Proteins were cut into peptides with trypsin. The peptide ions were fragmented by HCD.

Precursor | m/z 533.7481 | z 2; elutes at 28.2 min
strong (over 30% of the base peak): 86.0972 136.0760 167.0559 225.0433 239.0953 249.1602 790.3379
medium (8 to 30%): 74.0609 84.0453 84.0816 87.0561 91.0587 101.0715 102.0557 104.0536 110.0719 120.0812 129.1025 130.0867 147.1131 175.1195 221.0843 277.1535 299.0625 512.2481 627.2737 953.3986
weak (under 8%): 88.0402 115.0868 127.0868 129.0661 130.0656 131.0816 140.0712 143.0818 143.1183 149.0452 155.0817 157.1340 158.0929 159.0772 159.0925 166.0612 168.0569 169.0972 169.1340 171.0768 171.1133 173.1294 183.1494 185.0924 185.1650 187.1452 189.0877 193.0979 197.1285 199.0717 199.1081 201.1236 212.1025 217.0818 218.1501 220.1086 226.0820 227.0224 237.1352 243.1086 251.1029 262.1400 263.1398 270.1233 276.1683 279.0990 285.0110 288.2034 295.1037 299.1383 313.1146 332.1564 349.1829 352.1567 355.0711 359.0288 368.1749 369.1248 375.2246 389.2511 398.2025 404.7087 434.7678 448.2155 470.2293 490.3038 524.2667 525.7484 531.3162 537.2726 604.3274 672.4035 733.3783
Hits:
- LYYDYSSR, confident
Error: +4.6 ppm
Share of listed intensity explained: 36%
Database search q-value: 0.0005
Neutral mass: 1065.482 Da
Order taken from the database: none
Ion assignments: imm. L/I = 86.0972; imm. D = 88.0402; imm. Y = 136.0760; y(1)-NH3 = 158.0929; y(1) = 175.1195; a(2) = 249.1602; b(2) = 277.1535; y(3)-NH3 = 332.1564; y(3) = 349.1829; y(4) = 512.2481; y(5) = 627.2737; y(6) = 790.3379; y(7) = 953.3986